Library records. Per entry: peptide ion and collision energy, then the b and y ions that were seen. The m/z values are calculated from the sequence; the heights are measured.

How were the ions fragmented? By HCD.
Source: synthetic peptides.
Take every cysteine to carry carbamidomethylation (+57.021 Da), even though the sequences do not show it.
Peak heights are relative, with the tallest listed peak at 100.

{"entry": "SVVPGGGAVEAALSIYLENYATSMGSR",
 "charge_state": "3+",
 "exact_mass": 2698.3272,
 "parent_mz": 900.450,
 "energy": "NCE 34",
 "masses": [175.119, 187.108, 262.151, 269.126, 286.176, 319.172, 450.213, 497.272, 537.245, 625.330, 638.293, 709.330, 724.399, 853.441, 872.393, 924.479, 986.436, 995.516, 1108.600, 1115.479, 1195.632, 1228.563, 1308.716, 1391.626, 1471.779, 1504.710, 1591.742, 1704.826, 1775.863, 1846.900, 1975.943],
 "heights": [13, 100, 6, 8, 21, 19, 16, 2, 30, 3, 37, 65, 5, 5, 31, 3, 56, 9, 2, 59, 3, 39, 2, 49, 2, 8, 18, 6, 6, 4, 4],
 "ann": ["y1", "b2", "y2", "y5++", "b3", "y3", "y4", "b6", "y5", "b8", "y6", "y7", "b9", "b10", "y8", "b11", "y9", "b12", "b13", "y10", "b14", "y11", "b15", "y12", "b16", "y13", "y14", "y15", "y16", "y17", "y18"]}

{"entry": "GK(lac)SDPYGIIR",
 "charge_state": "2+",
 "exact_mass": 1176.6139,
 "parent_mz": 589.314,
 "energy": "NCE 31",
 "masses": [175.119, 258.145, 288.203, 345.177, 359.716, 401.287, 458.309, 460.204, 502.258, 560.803, 621.372, 718.425, 720.320, 777.341, 833.452, 890.425, 920.484, 1003.509],
 "heights": [19, 58, 13, 13, 3, 3, 7, 4, 1, 2, 5, 100, 1, 1, 16, 1, 57, 1],
 "ann": ["y1", "b2", "y2", "b3", "y6++", "y3", "y4", "b4", "b9++", "y9++", "y5", "y6", "b6", "b7", "y7", "b8", "y8", "b9"]}

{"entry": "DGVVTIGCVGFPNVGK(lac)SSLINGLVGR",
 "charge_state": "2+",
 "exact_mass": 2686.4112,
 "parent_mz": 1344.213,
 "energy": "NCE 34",
 "masses": [175.119, 232.140, 272.124, 331.209, 371.193, 472.240, 501.314, 615.357, 728.441, 928.557, 1015.589, 1272.727, 1371.795, 1485.838, 1582.891, 1729.960, 1786.981, 1886.049],
 "heights": [18, 24, 43, 10, 10, 9, 12, 31, 14, 14, 21, 52, 7, 6, 100, 12, 39, 8],
 "ann": ["y1", "y2", "b3", "y3", "b4", "b5", "y5", "y6", "y7", "y9", "y10", "y12", "y13", "y14", "y15", "y16", "y17", "y18"]}

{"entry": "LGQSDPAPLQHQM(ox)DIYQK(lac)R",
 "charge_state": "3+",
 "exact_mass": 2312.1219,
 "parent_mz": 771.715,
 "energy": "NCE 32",
 "masses": [171.113, 175.119, 299.171, 333.682, 375.235, 386.203, 501.230, 503.294, 585.285, 598.283, 636.820, 653.814, 666.357, 669.320, 717.843, 766.373, 774.385, 779.441, 822.912, 858.430, 879.457, 894.468, 906.957, 964.470, 1007.986, 1041.503, 1100.526, 1169.562, 1306.621, 1434.679, 1644.816],
 "heights": [16, 18, 27, 1, 3, 12, 23, 5, 1, 1, 1, 16, 12, 5, 2, 1, 2, 13, 74, 12, 1, 7, 100, 11, 14, 7, 7, 7, 8, 3, 5],
 "ann": ["b2", "y1", "b3", "y4++", "y2", "b4", "b5", "y3", "y8++", "b6", "b12++", "y9++", "y4", "b7", "y10++", "b8", "y11++", "y5", "y12++", "y13++", "b9", "y6", "y14++", "y15++", "y16++", "y7", "y18++", "y8", "y9", "y10", "y12"]}

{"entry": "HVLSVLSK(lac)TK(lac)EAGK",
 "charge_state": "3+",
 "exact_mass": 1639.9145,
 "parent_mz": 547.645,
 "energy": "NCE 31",
 "masses": [119.071, 147.113, 204.134, 237.135, 275.171, 350.219, 368.721, 404.214, 437.251, 453.251, 496.767, 519.303, 536.319, 553.309, 604.330, 619.361, 649.403, 705.378, 905.494, 992.526],
 "heights": [23, 100, 52, 53, 36, 55, 13, 32, 10, 31, 29, 54, 89, 30, 71, 34, 82, 53, 33, 7],
 "ann": ["b2++", "y1", "y2", "b2", "y3", "b3", "b7++", "y4", "b4", "y7++", "y8++", "b9++", "b5", "y9++", "y5", "b10++", "b6", "y6", "y7", "y8"]}

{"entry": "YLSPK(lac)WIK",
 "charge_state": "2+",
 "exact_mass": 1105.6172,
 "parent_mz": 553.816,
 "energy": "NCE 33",
 "masses": [147.113, 260.197, 277.155, 364.187, 372.226, 415.742, 424.221, 446.276, 646.392, 743.445, 830.477, 943.561],
 "heights": [13, 5, 29, 6, 18, 7, 8, 27, 13, 49, 100, 15],
 "ann": ["y1", "y2", "b2", "b3", "y5++", "y6++", "b6++", "y3", "y4", "y5", "y6", "y7"]}

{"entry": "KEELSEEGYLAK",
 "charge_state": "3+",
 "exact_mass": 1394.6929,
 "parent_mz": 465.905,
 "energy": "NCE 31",
 "masses": [147.113, 166.121, 218.150, 258.145, 331.234, 387.187, 405.206, 500.271, 551.319, 587.304, 680.361, 716.346, 809.404, 896.436, 902.410, 1065.474],
 "heights": [100, 1, 78, 16, 31, 23, 14, 14, 95, 38, 62, 29, 23, 2, 4, 8],
 "ann": ["y1", "y3++", "y2", "b2", "y3", "b3", "y7++", "b4", "y5", "b5", "y6", "b6", "y7", "y8", "b8", "b9"]}

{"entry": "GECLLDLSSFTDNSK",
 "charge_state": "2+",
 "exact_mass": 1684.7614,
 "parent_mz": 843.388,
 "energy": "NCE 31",
 "masses": [147.113, 187.071, 234.145, 347.102, 348.188, 460.186, 463.215, 564.262, 573.270, 670.341, 688.297, 711.331, 798.363, 801.381, 885.395, 888.413, 975.445, 998.479, 1113.506, 1223.561, 1226.590, 1339.674],
 "heights": [15, 24, 15, 100, 31, 24, 31, 33, 6, 8, 6, 14, 38, 8, 55, 3, 1, 26, 49, 2, 43, 8],
 "ann": ["y1", "b2", "y2", "b3", "y3", "b4", "y4", "y5", "b5", "y12++", "b6", "y6", "y7", "b7", "y8", "b8", "b9", "y9", "y10", "b11", "y11", "y12"]}

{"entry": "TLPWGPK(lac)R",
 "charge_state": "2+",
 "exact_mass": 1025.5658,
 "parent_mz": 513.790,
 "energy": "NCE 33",
 "masses": [175.119, 215.139, 358.198, 406.724, 472.288, 529.309, 715.389, 812.441],
 "heights": [23, 10, 9, 75, 9, 100, 64, 77],
 "ann": ["y1", "b2", "y5++", "y6++", "y3", "y4", "y5", "y6"]}

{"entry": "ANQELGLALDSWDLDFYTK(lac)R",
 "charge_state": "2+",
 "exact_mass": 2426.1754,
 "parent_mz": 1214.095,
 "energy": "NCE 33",
 "masses": [175.119, 786.414, 1014.525, 1402.664, 1517.691, 1630.775, 1701.812, 1871.917],
 "heights": [100, 23, 20, 14, 28, 24, 21, 14],
 "ann": ["y1", "y5", "y7", "y10", "y11", "y12", "y13", "y15"]}

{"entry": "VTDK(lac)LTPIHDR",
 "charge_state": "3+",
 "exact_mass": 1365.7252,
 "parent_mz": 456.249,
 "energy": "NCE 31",
 "masses": [175.119, 201.123, 214.106, 258.637, 270.648, 290.146, 316.150, 319.174, 365.703, 369.698, 426.240, 427.205, 516.266, 526.298, 539.301, 540.289, 583.812, 596.814, 629.350, 634.336, 637.342, 730.398, 738.389, 851.473, 1051.589],
 "heights": [30, 24, 8, 1, 1, 9, 35, 39, 1, 20, 5, 51, 6, 11, 1, 10, 9, 1, 5, 14, 100, 3, 48, 29, 1],
 "ann": ["y1", "b2", "y3++", "b4++", "y4++", "y2", "b3", "y5++", "b6++", "y6++", "y7++", "y3", "b4", "y8++", "b9++", "y4", "y9++", "b10++", "b5", "y10++", "y5", "b6", "y6", "y7", "y8"]}

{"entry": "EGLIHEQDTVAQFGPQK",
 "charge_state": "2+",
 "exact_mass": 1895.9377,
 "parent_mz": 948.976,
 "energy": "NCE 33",
 "masses": [147.113, 187.071, 300.155, 372.224, 429.246, 550.298, 576.314, 704.373, 734.857, 742.860, 775.410, 799.402, 1023.474, 1193.580, 1218.611, 1347.654, 1484.713],
 "heights": [38, 31, 46, 88, 100, 34, 71, 44, 26, 89, 41, 20, 22, 22, 52, 57, 49],
 "ann": ["y1", "b2", "b3", "y3", "y4", "b5", "y5", "y6", "b13++", "y13++", "y7", "y14++", "b9", "b11", "y11", "y12", "y13"]}

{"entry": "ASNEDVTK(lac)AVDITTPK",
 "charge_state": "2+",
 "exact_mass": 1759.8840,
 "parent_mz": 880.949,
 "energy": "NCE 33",
 "masses": [147.113, 159.076, 244.166, 273.119, 345.213, 402.162, 446.261, 517.189, 559.345, 573.324, 616.257, 674.372, 717.305, 773.440, 844.477, 917.421, 988.458, 1044.594, 1145.641, 1244.710, 1359.737, 1488.779],
 "heights": [13, 7, 78, 14, 27, 16, 28, 29, 29, 4, 9, 37, 3, 36, 71, 4, 4, 44, 100, 29, 27, 7],
 "ann": ["y1", "b2", "y2", "b3", "y3", "b4", "y4", "b5", "y5", "y10++", "b6", "y6", "b7", "y7", "y8", "b8", "b9", "y9", "y10", "y11", "y12", "y13"]}